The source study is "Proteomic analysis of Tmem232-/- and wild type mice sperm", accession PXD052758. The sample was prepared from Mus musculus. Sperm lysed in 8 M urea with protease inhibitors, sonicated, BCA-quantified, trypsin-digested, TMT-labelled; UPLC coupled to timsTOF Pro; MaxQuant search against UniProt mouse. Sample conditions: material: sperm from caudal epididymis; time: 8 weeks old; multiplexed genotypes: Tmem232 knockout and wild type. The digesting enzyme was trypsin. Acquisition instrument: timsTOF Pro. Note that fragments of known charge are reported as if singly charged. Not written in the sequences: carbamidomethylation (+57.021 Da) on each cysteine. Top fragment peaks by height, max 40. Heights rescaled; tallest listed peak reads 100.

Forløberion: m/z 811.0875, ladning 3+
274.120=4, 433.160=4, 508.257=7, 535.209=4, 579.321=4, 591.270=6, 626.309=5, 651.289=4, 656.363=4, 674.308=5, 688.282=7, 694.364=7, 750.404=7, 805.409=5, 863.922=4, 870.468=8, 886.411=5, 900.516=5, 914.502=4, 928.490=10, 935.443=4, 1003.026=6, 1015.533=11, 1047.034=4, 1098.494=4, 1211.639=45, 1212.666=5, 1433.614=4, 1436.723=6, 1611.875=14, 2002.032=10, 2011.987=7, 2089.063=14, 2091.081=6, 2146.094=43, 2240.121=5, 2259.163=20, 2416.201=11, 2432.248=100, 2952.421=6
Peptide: TAIGSFN[Deamidated]GALSTVPVHEMGTTVIK
Probability correct: 85%
Molecular formula: C107H175N27O35S | Calculated mass: 2430.2465 Da | Cleavages seen: 8 of 23 | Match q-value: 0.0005
Fragment matches: 1015.533 y9 | 1211.639 y11 | 1611.875 y15 | 870.468 y17++ | 2002.032 y19 | 2089.063 y20 | 2146.094 y21 | 2259.163 y22 | 674.308 b7-H2O | 805.409 prec-NH3+++ | 651.289 internal PVHEMG